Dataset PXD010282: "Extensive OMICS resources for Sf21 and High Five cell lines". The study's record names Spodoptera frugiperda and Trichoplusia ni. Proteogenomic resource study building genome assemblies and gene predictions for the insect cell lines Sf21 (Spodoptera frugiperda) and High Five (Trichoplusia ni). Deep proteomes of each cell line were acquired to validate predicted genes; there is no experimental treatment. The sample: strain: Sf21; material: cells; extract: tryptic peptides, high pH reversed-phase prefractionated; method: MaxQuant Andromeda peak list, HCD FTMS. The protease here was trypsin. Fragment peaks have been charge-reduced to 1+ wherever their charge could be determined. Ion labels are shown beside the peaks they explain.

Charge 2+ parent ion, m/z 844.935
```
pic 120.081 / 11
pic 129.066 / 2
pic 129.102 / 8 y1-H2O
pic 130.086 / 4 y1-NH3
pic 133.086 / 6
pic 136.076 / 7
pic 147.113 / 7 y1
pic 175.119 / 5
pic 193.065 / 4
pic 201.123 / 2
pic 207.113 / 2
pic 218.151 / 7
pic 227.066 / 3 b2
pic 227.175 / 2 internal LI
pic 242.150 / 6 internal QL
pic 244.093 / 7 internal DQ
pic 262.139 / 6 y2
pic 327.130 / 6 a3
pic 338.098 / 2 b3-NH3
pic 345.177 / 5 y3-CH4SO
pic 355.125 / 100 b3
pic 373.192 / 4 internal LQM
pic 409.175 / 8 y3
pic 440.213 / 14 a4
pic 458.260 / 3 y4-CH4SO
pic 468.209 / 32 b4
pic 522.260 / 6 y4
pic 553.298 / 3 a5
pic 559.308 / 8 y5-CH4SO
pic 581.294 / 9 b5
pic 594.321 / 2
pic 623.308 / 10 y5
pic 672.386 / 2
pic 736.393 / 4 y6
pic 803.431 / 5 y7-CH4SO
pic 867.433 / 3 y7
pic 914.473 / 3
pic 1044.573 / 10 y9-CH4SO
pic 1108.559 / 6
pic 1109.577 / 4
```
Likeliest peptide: (-17.03)-QDQLILQMITLM(+15.99)DK [very strong]
PTMs: cyclisation to pyroglutamate on the N-terminus and oxidation on M12
Monoisotopic mass: 1687.8525 Da
Bonds covered: 11 of 13
Measured neutral mass: 1687.855 Da